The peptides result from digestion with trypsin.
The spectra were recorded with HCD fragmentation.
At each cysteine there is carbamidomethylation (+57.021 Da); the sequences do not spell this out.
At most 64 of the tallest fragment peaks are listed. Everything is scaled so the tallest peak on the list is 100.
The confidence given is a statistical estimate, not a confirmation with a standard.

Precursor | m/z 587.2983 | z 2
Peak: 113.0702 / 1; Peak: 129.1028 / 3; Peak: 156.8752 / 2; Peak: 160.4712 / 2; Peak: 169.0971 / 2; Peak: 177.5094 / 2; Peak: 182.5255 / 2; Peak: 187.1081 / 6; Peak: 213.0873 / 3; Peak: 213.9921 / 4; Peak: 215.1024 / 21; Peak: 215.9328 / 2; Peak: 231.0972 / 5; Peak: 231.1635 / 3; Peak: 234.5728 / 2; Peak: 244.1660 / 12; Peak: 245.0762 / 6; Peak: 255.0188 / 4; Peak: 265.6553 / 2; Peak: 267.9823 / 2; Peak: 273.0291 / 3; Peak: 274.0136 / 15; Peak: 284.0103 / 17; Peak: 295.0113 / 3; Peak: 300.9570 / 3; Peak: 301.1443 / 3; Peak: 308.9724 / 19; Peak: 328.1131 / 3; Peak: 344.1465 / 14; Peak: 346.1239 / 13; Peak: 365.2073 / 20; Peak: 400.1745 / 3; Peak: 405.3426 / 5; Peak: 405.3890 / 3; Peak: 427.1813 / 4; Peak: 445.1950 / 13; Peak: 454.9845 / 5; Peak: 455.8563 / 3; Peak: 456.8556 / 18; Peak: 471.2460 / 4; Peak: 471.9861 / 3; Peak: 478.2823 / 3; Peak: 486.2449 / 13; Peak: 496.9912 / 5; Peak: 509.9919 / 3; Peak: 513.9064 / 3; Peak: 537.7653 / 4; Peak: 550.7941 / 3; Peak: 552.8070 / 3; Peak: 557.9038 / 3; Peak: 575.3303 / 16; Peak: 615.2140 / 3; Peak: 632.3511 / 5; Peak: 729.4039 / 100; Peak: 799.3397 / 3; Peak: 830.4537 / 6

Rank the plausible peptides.
  VDETPGPPHPK, 99%

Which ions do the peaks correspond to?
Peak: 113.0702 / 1 unassigned; Peak: 129.1028 / 3 y(1)-H2O; Peak: 156.8752 / 2 unassigned; Peak: 160.4712 / 2 unassigned; Peak: 169.0971 / 2 unassigned; Peak: 177.5094 / 2 unassigned; Peak: 182.5255 / 2 unassigned; Peak: 187.1081 / 6 a(2); Peak: 213.0873 / 3 int ET-H2O; Peak: 213.9921 / 4 unassigned; Peak: 215.1024 / 21 b(2); Peak: 215.9328 / 2 unassigned; Peak: 231.0972 / 5 int ET; Peak: 231.1635 / 3 unassigned; Peak: 234.5728 / 2 unassigned; Peak: 244.1660 / 12 y(2); Peak: 245.0762 / 6 int DE; Peak: 255.0188 / 4 unassigned; Peak: 265.6553 / 2 unassigned; Peak: 267.9823 / 2 unassigned; Peak: 273.0291 / 3 unassigned; Peak: 274.0136 / 15 unassigned; Peak: 284.0103 / 17 unassigned; Peak: 295.0113 / 3 unassigned; Peak: 300.9570 / 3 unassigned; Peak: 301.1443 / 3 unassigned; Peak: 308.9724 / 19 unassigned; Peak: 328.1131 / 3 int DET-H2O; Peak: 344.1465 / 14 b(3); Peak: 346.1239 / 13 int DET; Peak: 365.2073 / 20 y(7)(2+); Peak: 400.1745 / 3 unassigned; Peak: 405.3426 / 5 unassigned; Peak: 405.3890 / 3 unassigned; Peak: 427.1813 / 4 b(4)-H2O; Peak: 445.1950 / 13 b(4); Peak: 454.9845 / 5 unassigned; Peak: 455.8563 / 3 unassigned; Peak: 456.8556 / 18 unassigned; Peak: 471.2460 / 4 y(9)-H2O(2+); Peak: 471.9861 / 3 unassigned; Peak: 478.2823 / 3 y(4); Peak: 486.2449 / 13 int PGPPH; Peak: 496.9912 / 5 unassigned; Peak: 509.9919 / 3 unassigned; Peak: 513.9064 / 3 unassigned; Peak: 537.7653 / 4 y(10)(2+); Peak: 550.7941 / 3 unassigned; Peak: 552.8070 / 3 unassigned; Peak: 557.9038 / 3 unassigned; Peak: 575.3303 / 16 y(5); Peak: 615.2140 / 3 unassigned; Peak: 632.3511 / 5 y(6); Peak: 729.4039 / 100 y(7); Peak: 799.3397 / 3 unassigned; Peak: 830.4537 / 6 y(8)